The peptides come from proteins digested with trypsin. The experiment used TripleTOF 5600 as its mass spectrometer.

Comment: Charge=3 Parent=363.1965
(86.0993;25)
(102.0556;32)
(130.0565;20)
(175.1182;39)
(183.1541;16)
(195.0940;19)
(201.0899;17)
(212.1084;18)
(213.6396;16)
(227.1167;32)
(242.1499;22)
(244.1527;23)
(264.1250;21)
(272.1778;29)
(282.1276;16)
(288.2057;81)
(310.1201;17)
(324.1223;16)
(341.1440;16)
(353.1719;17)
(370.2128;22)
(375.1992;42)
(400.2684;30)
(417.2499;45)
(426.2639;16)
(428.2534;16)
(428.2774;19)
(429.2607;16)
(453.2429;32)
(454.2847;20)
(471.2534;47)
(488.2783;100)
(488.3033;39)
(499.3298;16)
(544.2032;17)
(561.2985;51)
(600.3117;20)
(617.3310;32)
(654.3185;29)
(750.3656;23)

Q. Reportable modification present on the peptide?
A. Nope.

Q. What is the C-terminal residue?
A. That is arginine (R).

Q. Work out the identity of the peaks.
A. 175.1182 y(1)+, 288.2057 y(2)+, 417.2499 y(3)+, 488.2783 y(4)+, 617.3310 y(5)+, 242.1499 b(2)+, 370.2128 b(3)+, 471.2534 b(4)+, 453.2429 b(4)-H2O+, 654.3185 b(6)-NH3+, 201.0899 int EA, 86.0993 L/I immonium, 102.0556 E immonium

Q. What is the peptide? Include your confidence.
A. LQQTEAELR
Confidence in the match: high

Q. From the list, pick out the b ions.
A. b2, b3 and b4.